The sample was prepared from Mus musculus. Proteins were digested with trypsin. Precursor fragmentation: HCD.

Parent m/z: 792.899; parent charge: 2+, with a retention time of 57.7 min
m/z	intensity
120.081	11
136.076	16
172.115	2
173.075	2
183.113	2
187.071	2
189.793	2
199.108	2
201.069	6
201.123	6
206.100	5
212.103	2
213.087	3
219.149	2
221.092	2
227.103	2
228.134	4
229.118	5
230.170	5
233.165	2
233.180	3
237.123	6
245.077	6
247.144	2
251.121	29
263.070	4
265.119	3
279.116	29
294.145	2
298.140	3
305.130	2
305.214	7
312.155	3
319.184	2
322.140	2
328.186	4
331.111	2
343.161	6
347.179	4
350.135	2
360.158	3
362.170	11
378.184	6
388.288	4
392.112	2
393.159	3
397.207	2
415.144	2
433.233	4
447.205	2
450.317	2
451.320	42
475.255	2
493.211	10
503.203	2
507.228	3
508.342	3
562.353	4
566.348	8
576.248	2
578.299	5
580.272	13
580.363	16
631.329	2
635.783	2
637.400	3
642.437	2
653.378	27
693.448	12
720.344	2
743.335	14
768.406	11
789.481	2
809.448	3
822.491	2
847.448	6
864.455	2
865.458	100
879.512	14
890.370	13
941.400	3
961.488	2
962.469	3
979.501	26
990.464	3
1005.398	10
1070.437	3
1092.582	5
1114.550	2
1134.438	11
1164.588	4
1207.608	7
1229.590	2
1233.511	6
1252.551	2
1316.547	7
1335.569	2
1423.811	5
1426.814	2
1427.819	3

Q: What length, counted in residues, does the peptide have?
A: 11 residues long.

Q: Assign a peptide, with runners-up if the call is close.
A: MFVDLNPDSDK[TMTpro], 99%

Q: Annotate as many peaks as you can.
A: F immonium (120.081), int DL-CO (201.123), int NP (212.103), int PD (213.087), int FV-CO (219.149), int LN (228.134), int DL (229.118), int FV (247.144), a2 (251.121), b2 (279.116), tag ion (305.214), int VDL (328.186), int DLN (343.161), int FVD (362.170), b3 (378.184), int PDSD (415.144), y5++ (433.233), y1 (451.320), int FVDL (475.255), b4 (493.211), y2 (566.348), y3 (653.378), b6 (720.344), y4 (768.406), y5-H2O (847.448), y5 (865.458), y6-H2O (961.488), y6-NH3 (962.469), y6 (979.501), y7 (1092.582), y8 (1207.608)

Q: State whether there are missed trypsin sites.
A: No.